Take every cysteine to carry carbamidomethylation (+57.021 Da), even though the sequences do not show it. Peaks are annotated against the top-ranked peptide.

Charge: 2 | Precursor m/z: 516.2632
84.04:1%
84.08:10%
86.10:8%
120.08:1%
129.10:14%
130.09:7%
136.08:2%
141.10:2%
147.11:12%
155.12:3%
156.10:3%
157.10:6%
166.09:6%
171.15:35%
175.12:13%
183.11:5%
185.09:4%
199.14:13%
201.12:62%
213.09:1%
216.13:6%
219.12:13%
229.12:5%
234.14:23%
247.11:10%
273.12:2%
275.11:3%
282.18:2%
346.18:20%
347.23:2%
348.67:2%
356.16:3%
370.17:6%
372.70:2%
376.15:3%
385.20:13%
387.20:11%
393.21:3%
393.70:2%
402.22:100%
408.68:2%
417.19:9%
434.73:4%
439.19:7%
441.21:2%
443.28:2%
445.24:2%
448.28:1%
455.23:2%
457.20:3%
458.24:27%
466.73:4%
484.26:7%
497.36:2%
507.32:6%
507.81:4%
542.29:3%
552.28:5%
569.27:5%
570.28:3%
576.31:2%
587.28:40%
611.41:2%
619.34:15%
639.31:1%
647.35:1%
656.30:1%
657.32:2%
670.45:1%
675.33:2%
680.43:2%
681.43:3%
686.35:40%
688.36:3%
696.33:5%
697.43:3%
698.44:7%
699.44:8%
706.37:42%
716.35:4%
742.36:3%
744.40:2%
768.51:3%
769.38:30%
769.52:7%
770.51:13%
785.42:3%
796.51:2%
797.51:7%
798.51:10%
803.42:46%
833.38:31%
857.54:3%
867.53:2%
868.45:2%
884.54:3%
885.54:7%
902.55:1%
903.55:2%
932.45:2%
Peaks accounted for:
175.12 y1 +R
387.20 y3 +PD
458.24 y4 +A
587.28 y5 +E
686.35 y6 +V
833.38 y7 +M(ox)
417.19 y7 2+
932.45 y8 +V
466.73 y8 2+
199.14 b2 +VV
346.18 b3 +M(ox)
445.24 b4 +V
273.12 y2-NH3
370.17 y3-NH3
441.21 y4-NH3
569.27 y5-H2O
769.38 y7-CH4SO
385.20 y7-CH4SO 2+
408.68 y7-NH3 2+
868.45 y8-CH4SO
434.73 y8-CH4SO 2+
282.18 b3-CH4SO
171.15 a2
484.26 prec-CH4SO 2+
376.15 internal M(ox)VE
84.04 imm E-H2O
First choice: VVM(ox)VEAPDR - 0.99
PTMs: oxidation on M3; Chemical formula: C43H74N12O15S; Calculated monoisotopic mass: 1030.5117 Da; Precursor error: +0.1 ppm; Cleavages seen: 7 of 8; From protein: ATP-dependent zinc metalloprotease FTSH 9 (KIW84_054568, A0A9D4WTE8); Residues: 476-484; Order taken from the database: P7-D8

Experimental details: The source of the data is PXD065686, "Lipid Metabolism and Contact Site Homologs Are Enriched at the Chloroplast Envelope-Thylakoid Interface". The sample comes from Lathyrus oleraceus. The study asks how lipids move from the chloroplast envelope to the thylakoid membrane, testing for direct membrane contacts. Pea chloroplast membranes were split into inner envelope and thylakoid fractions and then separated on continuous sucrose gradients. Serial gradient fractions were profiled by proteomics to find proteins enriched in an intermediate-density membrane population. Sample details: material: chloroplast membrane fraction; extract: sucrose gradient membrane fraction, in-gel tryptic digest. Proteins were proteolysed with trypsin. For these measurements the instrument was Orbitrap Eclipse.